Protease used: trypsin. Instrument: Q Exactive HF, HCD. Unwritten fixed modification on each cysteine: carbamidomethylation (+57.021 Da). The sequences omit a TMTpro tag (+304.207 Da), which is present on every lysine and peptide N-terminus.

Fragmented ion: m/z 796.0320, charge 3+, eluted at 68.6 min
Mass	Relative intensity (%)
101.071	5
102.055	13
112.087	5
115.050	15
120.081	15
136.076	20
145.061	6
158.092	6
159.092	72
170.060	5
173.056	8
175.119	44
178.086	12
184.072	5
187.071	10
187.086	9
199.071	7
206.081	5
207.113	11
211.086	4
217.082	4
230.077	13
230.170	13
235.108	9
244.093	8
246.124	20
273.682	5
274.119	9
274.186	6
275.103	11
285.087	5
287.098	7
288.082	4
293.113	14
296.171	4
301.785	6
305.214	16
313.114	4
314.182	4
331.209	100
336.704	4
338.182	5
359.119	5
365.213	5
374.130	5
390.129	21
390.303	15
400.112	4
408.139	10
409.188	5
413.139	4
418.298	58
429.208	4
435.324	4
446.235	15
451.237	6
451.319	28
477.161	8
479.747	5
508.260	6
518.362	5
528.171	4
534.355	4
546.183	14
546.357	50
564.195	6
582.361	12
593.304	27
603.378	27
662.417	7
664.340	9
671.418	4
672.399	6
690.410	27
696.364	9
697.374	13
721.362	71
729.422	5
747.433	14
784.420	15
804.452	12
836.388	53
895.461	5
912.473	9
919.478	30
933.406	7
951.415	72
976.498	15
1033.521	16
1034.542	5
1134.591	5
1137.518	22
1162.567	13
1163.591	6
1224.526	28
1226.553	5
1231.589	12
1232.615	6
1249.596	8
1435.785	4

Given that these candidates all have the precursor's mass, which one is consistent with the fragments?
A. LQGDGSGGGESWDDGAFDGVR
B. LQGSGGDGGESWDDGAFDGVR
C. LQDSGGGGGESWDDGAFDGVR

B fits best. For the b and y ions, the match counts are 19 for A, 21 for B and 18 for C.

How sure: firm, 99%
Ions assigned:
y1: 175.12
y2: 274.19
y3: 331.21
y4: 446.24
y5: 593.30
y6: 664.34
y7: 721.36
y8: 836.39
y9: 951.42
y11: 1224.53
b1: 418.30
b2: 546.36
b3: 603.38
b4: 690.41
b5: 747.43
b6: 804.45
b7: 919.48
b8: 976.50
b9: 1033.52
b10: 1162.57
b11: 1249.60
y1-NH3: 158.09
y3-NH3: 314.18
y4-NH3: 429.21
y9-H2O: 933.41
b4-H2O: 672.40
b5-H2O: 729.42
b11-H2O: 1231.59
a1: 390.30
a2: 518.36
a4: 662.42
GG internal: 115.05
GS internal: 145.06
GD internal: 173.06
GE internal: 187.07
ES-H2O internal: 199.07
ES internal: 217.08
GGD internal: 230.08
GGE internal: 244.09
SW-CO internal: 246.12
SW internal: 274.12
GGDG internal: 287.10
DDG internal: 288.08
DGGE internal: 359.12
immonium Q: 101.07
immonium E: 102.06
immonium R-NH3: 112.09
immonium F: 120.08
immonium W: 159.09
cleaved tag: 305.21